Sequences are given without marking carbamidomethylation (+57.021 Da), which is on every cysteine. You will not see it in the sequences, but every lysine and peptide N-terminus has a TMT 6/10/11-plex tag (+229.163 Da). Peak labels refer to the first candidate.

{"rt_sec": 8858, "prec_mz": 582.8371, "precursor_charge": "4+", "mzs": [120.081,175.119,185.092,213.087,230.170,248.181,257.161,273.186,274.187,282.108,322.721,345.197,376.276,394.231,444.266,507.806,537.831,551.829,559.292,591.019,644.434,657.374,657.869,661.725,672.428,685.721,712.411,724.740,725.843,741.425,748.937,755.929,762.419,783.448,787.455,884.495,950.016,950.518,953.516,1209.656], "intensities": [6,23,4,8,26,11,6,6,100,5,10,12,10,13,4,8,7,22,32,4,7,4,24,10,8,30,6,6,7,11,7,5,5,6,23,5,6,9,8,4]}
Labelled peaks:
175.119 → y1
274.187 → y2
507.806 → y9^2
345.197 → b1
444.266 → b2
559.292 → b3
551.829 → b6^2
657.869 → b8^2
685.721 → b15^3
257.161 → y2-17
712.411 → y6-17
783.448 → y7-17
884.495 → y8-17
1209.656 → y11-17
755.929 → b10-18^2
185.092 → int PD-28
213.087 → int PD
657.374 → int SKPD
230.170 → whole tag
Interpretation: DVDVSKPDLTAALRDVR
Chance of being right: 90%
Other contenders: n/a
Molecular formula: C95[13C]8H176N26[15N]2O32
Monoisotopic mass: 2327.3215 Da
Precursor mass error: -0.9 ppm
Explained intensity: 65%
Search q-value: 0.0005
Protein match: Vimentin (VIM, P08670)
Observed mass: 2327.319 Da
Cleavage: one end was not made by the enzyme
Order not shown by the fragments: V4-K6, P7-D8, L9-D15

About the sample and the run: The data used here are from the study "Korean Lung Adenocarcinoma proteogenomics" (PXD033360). The sample analysed here came from Homo sapiens. Experimental condition: material: lung tissue; clinical group: never-smoker lung adenocarcinoma without EGFR or ALK alteration; extract: tryptic peptides, high-pH reversed-phase fraction, global proteome; fraction: 22. Digestion protease: trypsin. Instrument = Q Exactive; fragmentation = HCD.